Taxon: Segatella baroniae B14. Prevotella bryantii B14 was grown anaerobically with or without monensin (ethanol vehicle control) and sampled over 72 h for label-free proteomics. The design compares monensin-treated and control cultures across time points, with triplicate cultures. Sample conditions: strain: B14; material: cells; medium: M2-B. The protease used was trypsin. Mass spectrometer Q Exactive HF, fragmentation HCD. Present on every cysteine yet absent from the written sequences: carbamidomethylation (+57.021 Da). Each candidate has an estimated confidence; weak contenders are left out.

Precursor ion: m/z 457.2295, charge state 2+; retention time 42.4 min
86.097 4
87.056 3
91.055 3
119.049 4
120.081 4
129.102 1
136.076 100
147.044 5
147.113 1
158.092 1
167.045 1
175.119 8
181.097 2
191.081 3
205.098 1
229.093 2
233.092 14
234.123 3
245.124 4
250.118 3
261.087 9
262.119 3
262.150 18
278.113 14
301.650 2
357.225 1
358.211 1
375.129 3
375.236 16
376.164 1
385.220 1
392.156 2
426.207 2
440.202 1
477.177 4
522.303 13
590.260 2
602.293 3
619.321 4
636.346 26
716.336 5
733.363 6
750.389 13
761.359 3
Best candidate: YNNFISR
Assignment confidence: 0.99
PTMs: none
Calculated mass: 912.4454 Da
Error: -1.0 ppm
Intensity explained: 82%
Cleavages seen: 6 of 6
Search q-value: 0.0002
Protein match: Putative lipoprotein (PBR_1964, D8DWD4)
Measured neutral mass: 912.444 Da
Residues the ladder does not order: none
Matched peaks: 86.10 -> Imm-L/I; 87.06 -> Imm-N; 120.08 -> Imm-F; 136.08 -> Imm-Y; 158.09 -> y1-17; 175.12 -> y1; 229.09 -> int. NN; 234.12 -> int. NF-28; 245.12 -> y2-17; 250.12 -> a2; 261.09 -> b2-17; 262.12 -> int. NF; 262.15 -> y2; 278.11 -> b2; 357.23 -> y3-18; 358.21 -> y3-17; 375.13 -> b3-17; 375.24 -> y3; 376.16 -> int. NNF; 392.16 -> b3; 522.30 -> y4; 619.32 -> y5-17; 636.35 -> y5; 733.36 -> y6-17; 750.39 -> y6